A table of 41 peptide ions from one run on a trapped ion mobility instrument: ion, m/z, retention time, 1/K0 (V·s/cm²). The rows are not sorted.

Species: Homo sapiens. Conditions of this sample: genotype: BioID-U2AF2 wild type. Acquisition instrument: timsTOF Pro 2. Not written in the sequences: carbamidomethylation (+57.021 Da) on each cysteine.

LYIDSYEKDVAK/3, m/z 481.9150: 53.8 min, 1/K0 0.829
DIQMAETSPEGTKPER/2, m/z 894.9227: 39.2 min, 1/K0 1.147
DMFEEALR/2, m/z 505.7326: 63.7 min, 1/K0 0.890
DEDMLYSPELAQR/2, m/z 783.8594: 66.4 min, 1/K0 1.046
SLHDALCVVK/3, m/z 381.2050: 47.2 min, 1/K0 0.737
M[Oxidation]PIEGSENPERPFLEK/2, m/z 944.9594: 51.0 min, 1/K0 1.187
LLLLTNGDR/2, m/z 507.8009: 59.3 min, 1/K0 0.876
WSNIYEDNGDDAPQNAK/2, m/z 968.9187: 49.7 min, 1/K0 1.145
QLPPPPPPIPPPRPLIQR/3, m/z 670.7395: 69.8 min, 1/K0 0.977
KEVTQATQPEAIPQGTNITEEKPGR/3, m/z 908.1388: 46.4 min, 1/K0 1.101
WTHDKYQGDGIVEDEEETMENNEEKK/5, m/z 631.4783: 53.4 min, 1/K0 0.926
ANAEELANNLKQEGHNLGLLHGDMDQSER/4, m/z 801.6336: 70.7 min, 1/K0 1.040
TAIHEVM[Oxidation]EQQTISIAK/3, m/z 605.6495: 48.1 min, 1/K0 0.908
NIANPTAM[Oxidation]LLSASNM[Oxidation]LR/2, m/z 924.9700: 75.7 min, 1/K0 1.126
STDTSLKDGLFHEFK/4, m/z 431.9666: 59.9 min, 1/K0 0.803
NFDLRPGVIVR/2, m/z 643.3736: 60.8 min, 1/K0 0.982
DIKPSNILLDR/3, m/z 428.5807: 60.3 min, 1/K0 0.795
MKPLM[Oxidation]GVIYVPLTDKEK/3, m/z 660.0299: 64.4 min, 1/K0 0.965
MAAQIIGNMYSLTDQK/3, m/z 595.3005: 77.1 min, 1/K0 0.876
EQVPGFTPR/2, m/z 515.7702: 45.9 min, 1/K0 0.877
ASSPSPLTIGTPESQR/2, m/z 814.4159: 55.2 min, 1/K0 1.073
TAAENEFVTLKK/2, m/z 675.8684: 42.5 min, 1/K0 1.012
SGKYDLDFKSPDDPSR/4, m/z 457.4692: 46.2 min, 1/K0 0.825
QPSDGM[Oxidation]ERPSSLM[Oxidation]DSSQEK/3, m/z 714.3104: 27.5 min, 1/K0 0.925
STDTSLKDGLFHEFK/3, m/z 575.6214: 59.9 min, 1/K0 0.899
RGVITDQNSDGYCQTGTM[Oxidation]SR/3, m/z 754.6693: 33.3 min, 1/K0 0.927
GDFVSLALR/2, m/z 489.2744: 68.8 min, 1/K0 0.875
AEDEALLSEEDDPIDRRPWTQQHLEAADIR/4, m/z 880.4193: 70.9 min, 1/K0 1.062
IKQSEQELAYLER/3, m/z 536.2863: 49.9 min, 1/K0 0.858
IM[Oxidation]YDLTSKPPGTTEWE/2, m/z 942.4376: 68.0 min, 1/K0 1.146
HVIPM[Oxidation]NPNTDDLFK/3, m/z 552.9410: 57.4 min, 1/K0 0.899
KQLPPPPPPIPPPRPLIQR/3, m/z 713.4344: 60.2 min, 1/K0 0.940
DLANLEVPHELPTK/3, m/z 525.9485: 66.9 min, 1/K0 0.871
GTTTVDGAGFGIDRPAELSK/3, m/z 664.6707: 58.8 min, 1/K0 0.897
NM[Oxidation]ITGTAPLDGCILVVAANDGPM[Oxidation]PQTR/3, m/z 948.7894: 82.4 min, 1/K0 1.158
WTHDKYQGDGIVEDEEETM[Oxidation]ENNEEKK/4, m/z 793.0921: 41.5 min, 1/K0 1.034
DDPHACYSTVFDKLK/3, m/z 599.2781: 59.5 min, 1/K0 0.908
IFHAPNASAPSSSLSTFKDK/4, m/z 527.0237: 52.6 min, 1/K0 0.901
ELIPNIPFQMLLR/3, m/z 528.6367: 102.7 min, 1/K0 0.864
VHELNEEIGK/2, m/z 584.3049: 32.0 min, 1/K0 0.931
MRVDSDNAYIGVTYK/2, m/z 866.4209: 73.4 min, 1/K0 1.105